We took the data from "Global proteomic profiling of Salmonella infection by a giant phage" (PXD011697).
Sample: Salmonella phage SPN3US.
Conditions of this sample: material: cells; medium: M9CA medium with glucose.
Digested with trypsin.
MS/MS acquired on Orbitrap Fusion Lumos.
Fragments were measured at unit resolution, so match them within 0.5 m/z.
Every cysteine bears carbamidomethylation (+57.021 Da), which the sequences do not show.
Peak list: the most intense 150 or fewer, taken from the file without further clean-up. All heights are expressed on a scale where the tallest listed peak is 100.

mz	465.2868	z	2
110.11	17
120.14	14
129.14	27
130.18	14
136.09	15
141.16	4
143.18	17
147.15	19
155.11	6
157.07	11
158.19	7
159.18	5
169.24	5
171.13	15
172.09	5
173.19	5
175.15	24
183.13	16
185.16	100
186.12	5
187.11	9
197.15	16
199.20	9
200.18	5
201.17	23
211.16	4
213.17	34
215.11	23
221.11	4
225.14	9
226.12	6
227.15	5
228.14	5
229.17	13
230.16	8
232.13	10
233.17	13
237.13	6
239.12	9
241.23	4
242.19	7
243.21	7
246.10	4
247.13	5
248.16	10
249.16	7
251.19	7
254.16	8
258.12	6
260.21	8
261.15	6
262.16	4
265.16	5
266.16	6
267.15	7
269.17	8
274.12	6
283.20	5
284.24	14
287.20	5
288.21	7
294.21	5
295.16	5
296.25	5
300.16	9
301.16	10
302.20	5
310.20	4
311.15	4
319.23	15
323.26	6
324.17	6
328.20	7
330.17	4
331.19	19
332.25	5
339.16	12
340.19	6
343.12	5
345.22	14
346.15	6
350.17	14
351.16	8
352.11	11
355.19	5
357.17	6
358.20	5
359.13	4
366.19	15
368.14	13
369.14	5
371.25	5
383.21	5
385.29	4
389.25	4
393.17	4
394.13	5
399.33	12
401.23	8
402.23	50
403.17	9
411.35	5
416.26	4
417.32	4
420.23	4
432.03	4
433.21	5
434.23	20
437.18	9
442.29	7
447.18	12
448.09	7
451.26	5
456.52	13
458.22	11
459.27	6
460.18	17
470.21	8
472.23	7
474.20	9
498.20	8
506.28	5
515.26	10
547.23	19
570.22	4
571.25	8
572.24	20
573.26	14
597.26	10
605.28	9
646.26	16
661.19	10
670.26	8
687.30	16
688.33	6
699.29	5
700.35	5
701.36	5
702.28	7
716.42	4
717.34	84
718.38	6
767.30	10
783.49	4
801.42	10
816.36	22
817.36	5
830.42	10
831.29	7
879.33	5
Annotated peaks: a2 = 185.16, y7 = 717.34, b2 = 213.17, y1-H2O = 129.14, y4 = 434.23, y1 = 147.15, y5 = 547.23, y6 = 646.26, y3 = 319.23, b3 = 284.24, precursor-H2O++ = 456.52, y8 = 830.42, y2 = 248.16, y3-H2O = 301.16, y8 isotope = 831.29, y7 isotope = 718.38, b3-H2O = 266.16, b4 = 383.21, y7-NH3 = 700.35, b8 = 783.49
Putative IDs:
- VIAVLDATK [almost certain, 99%]
PTMs: none | Chemical formula: C42H76N10O13 | Precursor mass error: -0.3 ppm | Bonds covered: 8 of 8 | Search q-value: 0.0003 | Precursor neutral mass: 928.559 Da